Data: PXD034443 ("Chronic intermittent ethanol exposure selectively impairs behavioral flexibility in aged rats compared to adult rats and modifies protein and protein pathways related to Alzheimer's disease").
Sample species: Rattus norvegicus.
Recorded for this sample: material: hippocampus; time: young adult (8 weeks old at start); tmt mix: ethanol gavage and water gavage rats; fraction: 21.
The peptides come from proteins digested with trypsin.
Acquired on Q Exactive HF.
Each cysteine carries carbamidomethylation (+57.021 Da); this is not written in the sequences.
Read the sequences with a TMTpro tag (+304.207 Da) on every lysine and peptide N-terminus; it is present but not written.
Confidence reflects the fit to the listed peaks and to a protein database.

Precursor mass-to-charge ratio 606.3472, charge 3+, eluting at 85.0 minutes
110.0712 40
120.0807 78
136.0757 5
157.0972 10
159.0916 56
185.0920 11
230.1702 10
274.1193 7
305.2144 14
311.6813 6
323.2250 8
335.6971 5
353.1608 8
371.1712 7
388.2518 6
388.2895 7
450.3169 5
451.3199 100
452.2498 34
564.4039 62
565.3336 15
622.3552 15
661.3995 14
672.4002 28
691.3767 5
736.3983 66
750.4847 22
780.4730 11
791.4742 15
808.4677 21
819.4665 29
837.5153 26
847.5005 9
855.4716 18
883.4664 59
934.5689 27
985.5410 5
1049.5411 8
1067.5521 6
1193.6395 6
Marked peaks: y1 at 451.3199 | y2 at 564.4039 | y3 at 750.4847 | y4 at 837.5153 | y5 at 934.5689 | b1 at 452.2498 | b2 at 565.3336 | b3 at 622.3552 | b4 at 736.3983 | b5 at 883.4664 | b7 at 1067.5521 | b4-CH4SO at 672.4002 | b5-CH4SO at 819.4665 | b7-H2O at 1049.5411 | a5 at 855.4716 | internal-PS-CO at 157.0972 | internal-PS at 185.0920 | internal-SW at 274.1193 | internal-PSW-H2O at 353.1608 | internal-PSW at 371.1712 | immonium F at 120.0807 | immonium W at 159.0916 | whole tag at 305.2144
Call: M[+15.9949]IGNFPSWLK [0.99]
Formula: C73[13C]14H135N15[15N]4O20S; Calculated mass: 1816.0203 Da; Precursor mass error: -0.3 ppm; Neutral mass: 1816.020 Da